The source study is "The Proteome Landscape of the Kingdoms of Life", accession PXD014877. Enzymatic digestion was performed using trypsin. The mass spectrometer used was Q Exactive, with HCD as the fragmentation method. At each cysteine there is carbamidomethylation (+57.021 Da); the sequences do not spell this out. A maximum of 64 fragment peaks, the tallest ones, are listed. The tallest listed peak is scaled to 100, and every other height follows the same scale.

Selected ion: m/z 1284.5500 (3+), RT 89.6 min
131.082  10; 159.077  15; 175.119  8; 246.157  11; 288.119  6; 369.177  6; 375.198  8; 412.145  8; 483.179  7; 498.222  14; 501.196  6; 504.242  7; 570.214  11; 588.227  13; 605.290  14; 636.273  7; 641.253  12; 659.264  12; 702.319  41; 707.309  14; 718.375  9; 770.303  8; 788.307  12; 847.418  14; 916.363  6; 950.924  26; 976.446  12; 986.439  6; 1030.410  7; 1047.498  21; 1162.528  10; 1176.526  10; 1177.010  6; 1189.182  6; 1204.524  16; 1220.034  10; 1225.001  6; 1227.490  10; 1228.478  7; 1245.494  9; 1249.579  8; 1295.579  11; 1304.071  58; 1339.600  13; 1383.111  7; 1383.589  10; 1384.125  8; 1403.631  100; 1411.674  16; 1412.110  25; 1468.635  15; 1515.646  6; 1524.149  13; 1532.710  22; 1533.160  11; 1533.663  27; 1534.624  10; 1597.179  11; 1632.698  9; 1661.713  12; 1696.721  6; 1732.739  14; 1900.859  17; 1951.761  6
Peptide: SAEGN(deam)GAAEQNGSAPASGHGEAPAAEEPGSDAEELTEEAR [probable]
Mods: deamidation on N5 | Theoretical neutral mass: 3850.6274 Da | Intensity explained: 76% | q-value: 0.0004 | Precursor neutral mass: 3850.628 Da | Order taken from the database: S1-A2, G4-N5, G6-A7, P15-A16, G18-E21, P23-A24, P28-S30
Peaks accounted for: y13 1403.631; y26++ 1304.071; y13++ 702.319; y18++ 950.924; y9 1047.498; y18 1900.859; b2 159.077; y30++ 1468.635; y5 605.290; PAAEE internal 498.222; y7 847.418; y16 1732.739; y27++ 1339.600; y31-NH3++ 1524.149; b7 588.227; b9 788.307; y8 976.446; b8 659.264; b8-H2O 641.253; y15 1661.713; y2 246.157; b7-H2O 570.214; y32++ 1597.179; y26-NH3++ 1295.579; a2 131.082; y10 1162.528; y23++ 1176.526; b14-H2O 1227.490; y24++ 1220.034; y33++ 1632.698; y6 718.375; b14 1245.494; y1 175.119; b9-H2O 770.303; y3 375.198; y4 504.242; y28++ 1383.111; b11 1030.410; b14-NH3 1228.478; EAPA internal 369.177; y14-NH3 1515.646; b10 916.363; b3 288.119; y35++ 1696.721; y19++ 986.439; b27++ 1225.001